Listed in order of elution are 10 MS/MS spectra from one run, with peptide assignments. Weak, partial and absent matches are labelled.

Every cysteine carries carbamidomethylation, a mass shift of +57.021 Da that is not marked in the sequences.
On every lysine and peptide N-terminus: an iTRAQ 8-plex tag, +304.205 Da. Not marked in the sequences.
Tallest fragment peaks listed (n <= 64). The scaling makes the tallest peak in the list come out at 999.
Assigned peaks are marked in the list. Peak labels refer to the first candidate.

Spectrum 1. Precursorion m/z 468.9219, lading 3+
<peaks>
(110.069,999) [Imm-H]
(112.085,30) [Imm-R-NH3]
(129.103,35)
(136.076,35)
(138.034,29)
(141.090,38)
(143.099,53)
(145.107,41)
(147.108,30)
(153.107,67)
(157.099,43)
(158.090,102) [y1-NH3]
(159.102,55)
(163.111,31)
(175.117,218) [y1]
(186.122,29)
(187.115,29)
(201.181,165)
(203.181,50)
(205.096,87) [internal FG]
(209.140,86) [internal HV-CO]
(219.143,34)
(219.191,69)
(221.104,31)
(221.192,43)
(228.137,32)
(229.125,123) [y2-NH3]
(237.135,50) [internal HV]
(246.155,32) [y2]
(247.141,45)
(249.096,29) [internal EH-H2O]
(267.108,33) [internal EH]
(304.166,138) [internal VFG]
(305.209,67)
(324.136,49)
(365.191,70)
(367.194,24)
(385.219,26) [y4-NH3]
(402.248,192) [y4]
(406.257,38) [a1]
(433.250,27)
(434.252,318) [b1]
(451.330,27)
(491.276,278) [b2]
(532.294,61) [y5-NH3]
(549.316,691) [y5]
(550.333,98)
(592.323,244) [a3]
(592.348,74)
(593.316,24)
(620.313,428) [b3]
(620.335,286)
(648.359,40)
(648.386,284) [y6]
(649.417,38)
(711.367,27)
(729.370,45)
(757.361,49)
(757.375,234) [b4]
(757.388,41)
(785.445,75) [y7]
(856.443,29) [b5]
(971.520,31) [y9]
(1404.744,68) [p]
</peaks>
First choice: EGEHVFGVAR
How sure: firm
Modified residues: only the fixed ones
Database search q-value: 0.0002
Measured neutral mass: 1403.744 Da

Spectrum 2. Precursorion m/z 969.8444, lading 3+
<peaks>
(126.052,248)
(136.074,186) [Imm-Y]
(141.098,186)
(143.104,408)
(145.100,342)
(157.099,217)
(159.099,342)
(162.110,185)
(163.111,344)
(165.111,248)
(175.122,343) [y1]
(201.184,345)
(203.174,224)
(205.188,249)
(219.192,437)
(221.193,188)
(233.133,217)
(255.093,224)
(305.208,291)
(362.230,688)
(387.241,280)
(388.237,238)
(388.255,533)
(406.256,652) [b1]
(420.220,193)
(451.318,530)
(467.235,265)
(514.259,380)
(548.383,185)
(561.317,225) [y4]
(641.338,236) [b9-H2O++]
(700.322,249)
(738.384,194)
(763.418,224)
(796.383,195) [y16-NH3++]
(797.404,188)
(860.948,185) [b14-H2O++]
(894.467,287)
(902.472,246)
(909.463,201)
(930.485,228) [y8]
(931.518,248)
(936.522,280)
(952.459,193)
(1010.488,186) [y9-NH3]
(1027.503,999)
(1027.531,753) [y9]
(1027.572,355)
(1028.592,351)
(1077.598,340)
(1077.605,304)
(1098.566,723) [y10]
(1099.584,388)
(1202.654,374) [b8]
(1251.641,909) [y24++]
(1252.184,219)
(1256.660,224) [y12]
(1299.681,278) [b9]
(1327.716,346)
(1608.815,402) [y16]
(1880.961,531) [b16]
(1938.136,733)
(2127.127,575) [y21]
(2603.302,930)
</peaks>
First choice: TPYDRPAPPPPSASAAPPSANWLSR
How sure: good
Modified residues: only the fixed ones
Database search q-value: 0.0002
Measured neutral mass: 2906.511 Da

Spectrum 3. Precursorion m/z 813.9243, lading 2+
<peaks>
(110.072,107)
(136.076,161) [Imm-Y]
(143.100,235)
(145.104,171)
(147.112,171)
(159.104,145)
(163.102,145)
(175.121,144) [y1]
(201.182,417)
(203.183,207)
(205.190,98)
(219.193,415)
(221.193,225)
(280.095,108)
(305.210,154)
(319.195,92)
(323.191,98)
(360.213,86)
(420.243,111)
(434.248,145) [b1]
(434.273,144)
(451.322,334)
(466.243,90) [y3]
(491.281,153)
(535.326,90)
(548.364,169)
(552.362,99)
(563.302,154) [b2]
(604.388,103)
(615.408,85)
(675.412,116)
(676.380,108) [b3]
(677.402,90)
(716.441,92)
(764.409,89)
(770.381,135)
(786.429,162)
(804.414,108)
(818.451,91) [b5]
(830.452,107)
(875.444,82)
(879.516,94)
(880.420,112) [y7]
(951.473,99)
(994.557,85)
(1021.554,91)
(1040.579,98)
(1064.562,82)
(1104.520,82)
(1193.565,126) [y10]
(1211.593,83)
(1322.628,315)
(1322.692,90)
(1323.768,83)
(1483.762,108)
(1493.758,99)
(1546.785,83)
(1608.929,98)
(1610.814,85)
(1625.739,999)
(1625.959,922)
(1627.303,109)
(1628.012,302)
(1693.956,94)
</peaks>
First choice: EEIAALDDYQR
How sure: good
Modified residues: only the fixed ones
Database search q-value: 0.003
Measured neutral mass: 1625.834 Da

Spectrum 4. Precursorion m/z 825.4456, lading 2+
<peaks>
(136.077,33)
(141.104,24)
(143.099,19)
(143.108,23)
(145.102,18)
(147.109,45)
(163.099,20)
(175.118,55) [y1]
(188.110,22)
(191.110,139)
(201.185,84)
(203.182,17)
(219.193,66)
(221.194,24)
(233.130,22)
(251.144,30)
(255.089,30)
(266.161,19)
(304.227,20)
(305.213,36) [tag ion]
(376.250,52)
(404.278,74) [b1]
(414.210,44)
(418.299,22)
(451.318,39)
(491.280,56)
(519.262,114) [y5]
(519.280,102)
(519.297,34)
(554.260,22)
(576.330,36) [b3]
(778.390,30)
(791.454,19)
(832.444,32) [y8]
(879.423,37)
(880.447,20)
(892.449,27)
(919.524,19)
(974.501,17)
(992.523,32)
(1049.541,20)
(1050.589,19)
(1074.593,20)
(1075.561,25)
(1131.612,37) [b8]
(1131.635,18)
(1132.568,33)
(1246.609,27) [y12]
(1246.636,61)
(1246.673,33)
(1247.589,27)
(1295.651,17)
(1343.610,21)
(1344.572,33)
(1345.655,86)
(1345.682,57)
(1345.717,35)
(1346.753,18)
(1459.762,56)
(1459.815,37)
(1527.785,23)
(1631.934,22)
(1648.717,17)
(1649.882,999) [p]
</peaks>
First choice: VGDELVVDGGMVR
How sure: good
Modified residues: only the fixed ones
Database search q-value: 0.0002
Measured neutral mass: 1648.877 Da

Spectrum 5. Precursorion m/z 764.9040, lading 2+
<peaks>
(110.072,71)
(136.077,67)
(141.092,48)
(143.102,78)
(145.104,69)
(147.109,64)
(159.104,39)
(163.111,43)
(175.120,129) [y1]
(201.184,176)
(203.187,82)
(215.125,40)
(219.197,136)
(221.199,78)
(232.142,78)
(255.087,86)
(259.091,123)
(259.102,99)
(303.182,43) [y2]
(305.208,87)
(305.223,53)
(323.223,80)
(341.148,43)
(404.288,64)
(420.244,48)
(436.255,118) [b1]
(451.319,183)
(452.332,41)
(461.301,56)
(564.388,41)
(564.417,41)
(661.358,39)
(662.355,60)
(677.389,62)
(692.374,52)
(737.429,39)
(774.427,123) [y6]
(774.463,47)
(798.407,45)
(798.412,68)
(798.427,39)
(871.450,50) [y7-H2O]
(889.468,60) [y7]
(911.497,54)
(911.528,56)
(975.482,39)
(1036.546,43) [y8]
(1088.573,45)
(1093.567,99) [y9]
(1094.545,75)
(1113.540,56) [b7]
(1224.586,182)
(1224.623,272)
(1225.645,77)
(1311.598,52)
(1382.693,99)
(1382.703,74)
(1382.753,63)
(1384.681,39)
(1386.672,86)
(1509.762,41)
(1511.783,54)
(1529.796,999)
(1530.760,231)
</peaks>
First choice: MGFDNMLIQR
How sure: good
Modified residues: only the fixed ones
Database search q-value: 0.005
Measured neutral mass: 1527.793 Da

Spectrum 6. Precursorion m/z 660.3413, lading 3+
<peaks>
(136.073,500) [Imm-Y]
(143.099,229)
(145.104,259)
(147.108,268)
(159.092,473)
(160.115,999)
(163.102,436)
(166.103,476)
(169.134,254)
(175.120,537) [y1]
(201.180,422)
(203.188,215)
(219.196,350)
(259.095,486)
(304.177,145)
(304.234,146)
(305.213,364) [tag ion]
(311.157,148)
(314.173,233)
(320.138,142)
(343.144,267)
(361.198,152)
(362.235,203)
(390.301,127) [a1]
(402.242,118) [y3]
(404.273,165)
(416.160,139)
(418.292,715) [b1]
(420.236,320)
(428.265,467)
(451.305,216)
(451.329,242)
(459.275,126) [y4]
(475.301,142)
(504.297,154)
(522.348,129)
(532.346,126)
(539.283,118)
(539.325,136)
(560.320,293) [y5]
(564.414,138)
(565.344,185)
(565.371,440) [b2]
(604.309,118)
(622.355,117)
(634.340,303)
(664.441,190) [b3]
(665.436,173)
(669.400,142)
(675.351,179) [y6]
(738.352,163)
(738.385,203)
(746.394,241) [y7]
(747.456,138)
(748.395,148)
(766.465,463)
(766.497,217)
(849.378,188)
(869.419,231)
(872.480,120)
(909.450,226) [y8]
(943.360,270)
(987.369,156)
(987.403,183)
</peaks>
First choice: LFVFGDSYADTGNIR
How sure: firm
Modified residues: only the fixed ones
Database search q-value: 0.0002
Measured neutral mass: 1978.002 Da

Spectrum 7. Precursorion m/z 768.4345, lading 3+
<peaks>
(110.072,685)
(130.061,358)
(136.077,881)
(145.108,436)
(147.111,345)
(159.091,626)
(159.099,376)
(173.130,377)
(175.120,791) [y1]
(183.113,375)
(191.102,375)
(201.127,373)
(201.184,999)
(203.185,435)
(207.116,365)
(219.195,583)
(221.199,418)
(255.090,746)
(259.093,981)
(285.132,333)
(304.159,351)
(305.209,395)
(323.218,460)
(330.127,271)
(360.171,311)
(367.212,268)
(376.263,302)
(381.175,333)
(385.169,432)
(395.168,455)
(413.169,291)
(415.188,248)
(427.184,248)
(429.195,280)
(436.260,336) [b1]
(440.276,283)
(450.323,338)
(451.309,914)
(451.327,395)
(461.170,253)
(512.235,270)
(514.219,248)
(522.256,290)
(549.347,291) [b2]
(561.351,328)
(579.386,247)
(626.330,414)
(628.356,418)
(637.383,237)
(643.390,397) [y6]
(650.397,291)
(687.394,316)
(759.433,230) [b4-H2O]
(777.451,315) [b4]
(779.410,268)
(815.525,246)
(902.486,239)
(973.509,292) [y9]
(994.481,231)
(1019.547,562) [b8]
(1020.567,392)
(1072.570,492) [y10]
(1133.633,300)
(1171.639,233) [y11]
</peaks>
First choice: MLLDAGGGIVVTNDGNAILR
How sure: good
Modified residues: only the fixed ones
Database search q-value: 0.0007
Measured neutral mass: 2302.282 Da

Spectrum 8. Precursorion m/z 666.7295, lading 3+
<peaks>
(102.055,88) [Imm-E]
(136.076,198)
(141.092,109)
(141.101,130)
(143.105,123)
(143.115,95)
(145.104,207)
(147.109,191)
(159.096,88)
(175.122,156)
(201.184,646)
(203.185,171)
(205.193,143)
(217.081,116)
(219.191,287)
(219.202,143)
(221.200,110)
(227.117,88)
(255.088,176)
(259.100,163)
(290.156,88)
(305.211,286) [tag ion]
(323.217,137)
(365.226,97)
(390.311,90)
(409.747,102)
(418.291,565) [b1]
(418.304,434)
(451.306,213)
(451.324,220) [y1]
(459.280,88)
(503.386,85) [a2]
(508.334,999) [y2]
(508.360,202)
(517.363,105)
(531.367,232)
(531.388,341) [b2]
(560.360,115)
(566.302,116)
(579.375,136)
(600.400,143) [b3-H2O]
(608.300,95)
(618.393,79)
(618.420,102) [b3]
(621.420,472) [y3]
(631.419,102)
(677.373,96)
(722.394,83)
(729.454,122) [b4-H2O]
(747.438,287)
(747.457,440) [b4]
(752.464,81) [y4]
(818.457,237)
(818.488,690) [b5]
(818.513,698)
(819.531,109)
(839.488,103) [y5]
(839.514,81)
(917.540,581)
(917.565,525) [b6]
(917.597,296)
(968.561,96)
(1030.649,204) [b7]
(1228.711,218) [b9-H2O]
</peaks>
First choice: LLSEAVLESMIGK
How sure: firm
Modified residues: only the fixed ones
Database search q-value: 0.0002
Measured neutral mass: 1997.167 Da

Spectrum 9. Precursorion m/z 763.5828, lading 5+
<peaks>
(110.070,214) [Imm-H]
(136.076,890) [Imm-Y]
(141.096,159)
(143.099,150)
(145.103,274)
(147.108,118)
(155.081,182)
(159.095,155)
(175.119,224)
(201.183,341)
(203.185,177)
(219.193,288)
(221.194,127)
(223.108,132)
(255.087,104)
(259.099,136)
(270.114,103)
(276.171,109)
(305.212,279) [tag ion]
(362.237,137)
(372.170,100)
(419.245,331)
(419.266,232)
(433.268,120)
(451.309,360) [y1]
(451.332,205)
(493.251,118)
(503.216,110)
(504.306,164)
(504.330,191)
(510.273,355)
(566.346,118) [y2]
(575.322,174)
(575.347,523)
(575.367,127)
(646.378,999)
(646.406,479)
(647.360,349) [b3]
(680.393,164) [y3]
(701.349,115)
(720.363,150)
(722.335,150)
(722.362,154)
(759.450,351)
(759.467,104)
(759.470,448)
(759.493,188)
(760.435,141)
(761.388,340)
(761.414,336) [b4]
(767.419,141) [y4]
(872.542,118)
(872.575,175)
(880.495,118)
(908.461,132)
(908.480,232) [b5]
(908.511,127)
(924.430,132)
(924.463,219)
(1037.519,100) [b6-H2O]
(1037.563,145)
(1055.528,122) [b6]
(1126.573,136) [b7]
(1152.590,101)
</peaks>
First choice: NIDNFFAENEM(+15.99)LAFSMHVVPGISYSNDK
How sure: tentative
Also possible: NIDNFFAENEMLAFSM(+15.99)HVVPGISYSNDK - tentative
Measured neutral mass: 3812.878 Da
Probable co-eluting peptide: GAAAAIIVYDITTPDSFTR/3 at m/z 762.75, with y1 175.12, b2 433.27, b3 504.31, b4 575.35, b5 646.38, b6 759.47

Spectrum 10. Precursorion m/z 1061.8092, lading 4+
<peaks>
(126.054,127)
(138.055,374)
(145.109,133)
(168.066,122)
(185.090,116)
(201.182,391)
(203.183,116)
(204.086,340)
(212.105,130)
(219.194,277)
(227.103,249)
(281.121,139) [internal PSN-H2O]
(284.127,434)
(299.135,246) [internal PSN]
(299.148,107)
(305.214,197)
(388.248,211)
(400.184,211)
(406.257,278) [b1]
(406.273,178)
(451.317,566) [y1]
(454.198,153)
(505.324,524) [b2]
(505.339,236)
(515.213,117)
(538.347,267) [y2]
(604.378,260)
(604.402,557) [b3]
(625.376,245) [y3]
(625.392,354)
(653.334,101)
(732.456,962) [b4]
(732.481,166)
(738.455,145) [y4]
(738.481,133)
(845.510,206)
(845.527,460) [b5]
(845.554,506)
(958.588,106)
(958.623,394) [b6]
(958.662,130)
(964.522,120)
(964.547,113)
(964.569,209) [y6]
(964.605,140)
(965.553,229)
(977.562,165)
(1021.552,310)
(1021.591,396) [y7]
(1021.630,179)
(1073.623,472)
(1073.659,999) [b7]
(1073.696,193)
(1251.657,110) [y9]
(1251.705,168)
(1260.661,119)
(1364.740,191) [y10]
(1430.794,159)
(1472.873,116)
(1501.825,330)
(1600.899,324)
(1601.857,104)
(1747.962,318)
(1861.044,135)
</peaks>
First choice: TVVQIIDPSNTPNSLGTTFMMDNVLTEGPELSSK
How sure: good
Modified residues: only the fixed ones
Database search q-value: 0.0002
Measured neutral mass: 4243.208 Da

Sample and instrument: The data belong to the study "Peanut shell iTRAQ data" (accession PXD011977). Sample species: Arachis hypogaea. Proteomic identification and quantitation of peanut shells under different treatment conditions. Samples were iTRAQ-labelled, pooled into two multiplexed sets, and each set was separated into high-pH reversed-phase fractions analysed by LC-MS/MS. Sample conditions: run type: fraction series; material: shell; extract: high-pH reversed-phase peptide fraction; itraq channels: mixed treatment conditions. Proteolysis: trypsin. Spectrometer: TripleTOF 5600.